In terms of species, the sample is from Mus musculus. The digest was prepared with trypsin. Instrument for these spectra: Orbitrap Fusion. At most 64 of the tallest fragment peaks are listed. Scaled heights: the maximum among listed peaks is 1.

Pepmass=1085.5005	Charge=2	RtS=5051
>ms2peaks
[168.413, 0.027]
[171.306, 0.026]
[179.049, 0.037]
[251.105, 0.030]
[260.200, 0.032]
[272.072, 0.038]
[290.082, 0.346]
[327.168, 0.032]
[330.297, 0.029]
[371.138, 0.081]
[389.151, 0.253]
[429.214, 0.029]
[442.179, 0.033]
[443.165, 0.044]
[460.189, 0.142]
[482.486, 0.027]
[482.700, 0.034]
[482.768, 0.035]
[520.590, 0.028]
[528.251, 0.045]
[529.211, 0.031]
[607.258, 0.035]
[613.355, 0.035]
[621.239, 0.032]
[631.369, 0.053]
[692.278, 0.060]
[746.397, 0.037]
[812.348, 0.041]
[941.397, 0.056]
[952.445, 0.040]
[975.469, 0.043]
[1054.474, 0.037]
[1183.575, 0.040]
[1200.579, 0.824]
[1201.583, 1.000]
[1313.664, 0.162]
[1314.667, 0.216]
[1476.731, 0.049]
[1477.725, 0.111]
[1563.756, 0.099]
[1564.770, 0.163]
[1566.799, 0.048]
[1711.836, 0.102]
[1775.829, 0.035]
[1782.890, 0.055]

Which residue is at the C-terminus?
It is lysine (K).

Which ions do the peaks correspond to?
y2 260.200 | y5 631.369 | y6 746.397 | y8 975.469 | y10 1200.579 | y11 1313.664 | y12 1476.731 | y13 1563.756 | b2 290.082 | b3 389.151 | b4 460.189 | b5 607.258 | y5-18 613.355 | b2-18 272.072 | b3-18 371.138 | b4-18 442.179 | b4-17 443.165 | SY internal 251.105 | y10 isotope 1201.583 | y11 isotope 1314.667 | y13 isotope 1564.770

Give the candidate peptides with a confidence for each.
C(+58.01)QVAFSYLPQNDDELELK
Chance of being right: 99%

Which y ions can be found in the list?
y2, y5, y6, y8, y10, y11, y12 and y13.

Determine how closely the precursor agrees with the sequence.
Error in ppm: -3.3 (calculated m/z 1085.5041).

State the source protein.
SH3 domain-containing kinase-binding protein 1 (Sh3kbp1, Q8R550), residues 103 to 120.